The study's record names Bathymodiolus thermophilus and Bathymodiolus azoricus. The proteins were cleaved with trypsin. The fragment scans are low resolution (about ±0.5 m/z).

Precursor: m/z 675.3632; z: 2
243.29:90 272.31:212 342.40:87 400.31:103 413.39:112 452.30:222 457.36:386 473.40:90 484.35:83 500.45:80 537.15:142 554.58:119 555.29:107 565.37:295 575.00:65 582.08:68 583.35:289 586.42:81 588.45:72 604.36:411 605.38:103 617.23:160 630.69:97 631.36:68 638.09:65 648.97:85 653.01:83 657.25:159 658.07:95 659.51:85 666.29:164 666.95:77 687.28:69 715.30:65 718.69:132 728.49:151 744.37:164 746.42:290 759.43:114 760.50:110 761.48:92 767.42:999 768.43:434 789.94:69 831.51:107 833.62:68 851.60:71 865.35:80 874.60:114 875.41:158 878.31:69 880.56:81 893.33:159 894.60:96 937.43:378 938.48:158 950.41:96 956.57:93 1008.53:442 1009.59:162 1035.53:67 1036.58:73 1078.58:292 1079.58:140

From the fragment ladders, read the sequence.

The precursor has m/z 675.3632 and charge 2+, which gives a neutral mass of 1348.712 Da.

Reading from the C-terminal end, the y series starts at water plus a proton (19.018):
y2 272.31: +253.29 = a gap that could be P + R
y3 400.31: +128.00 = K/Q
y4 457.36: +57.05 = G
y5 604.36: +147.00 = F
y6 767.42: +163.06 = Y
y7 880.56: +113.14 = L/I
y8 937.43: +56.87 = G
y9 1008.53: +71.10 = A
From the final y ion to the whole peptide (MH+): 341.19 = a stretch that the mass alone does not identify

b-ion ladder, read starting at the N-terminus, from a single proton (1.007):
b2 243.29: +242.28 = a gap that could be E + L/I, or K/Q + N
b4 413.39: +170.10 = a gap that could be A + V, or G + L/I
b6 583.35: +169.96 = a gap that could be A + V, or G + L/I
b7 746.42: +163.07 = Y
b9 950.41: +203.99 = a gap that could be C + T, or F + G, or G + M(+15.99)
b10 1078.58: +128.17 = K/Q
From the final b ion to the full peptide (MH+, water subtracted): 253.13 = a gap that could be P + R

Joining the ladders at b 243.29 and y 1008.53: 98.91 = V

Putting the steps together: {242.28}VAGLYFG(K/Q){253.29}. This is not a full sequence. Each L may be isoleucine.

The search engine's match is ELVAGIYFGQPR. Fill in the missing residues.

242.28 Da is EL, whose residues add up to 242.127.
253.29 Da is PR, whose residues add up to 253.154.
The peptide's calculated mass is 1348.714 Da.

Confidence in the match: secure
Marked peaks: 243.29 (b2) | 272.31 (y2) | 400.31 (y3) | 413.39 (b4) | 452.30 (b5-H2O) | 457.36 (y4) | 554.58 (y10++) | 565.37 (b6-H2O) | 583.35 (b6) | 586.42 (y5-H2O) | 604.36 (y5) | 605.38 (y5 iso1) | 666.29 (prec-H2O++) | 728.49 (b7-H2O) | 746.42 (b7) | 767.42 (y6) | 768.43 (y6 iso1) | 875.41 (b8-H2O) | 880.56 (y7) | 937.43 (y8) | 938.48 (y8 iso1) | 950.41 (b9) | 1008.53 (y9) | 1009.59 (y9 iso1) | 1078.58 (b10) | 1079.58 (b10 iso1)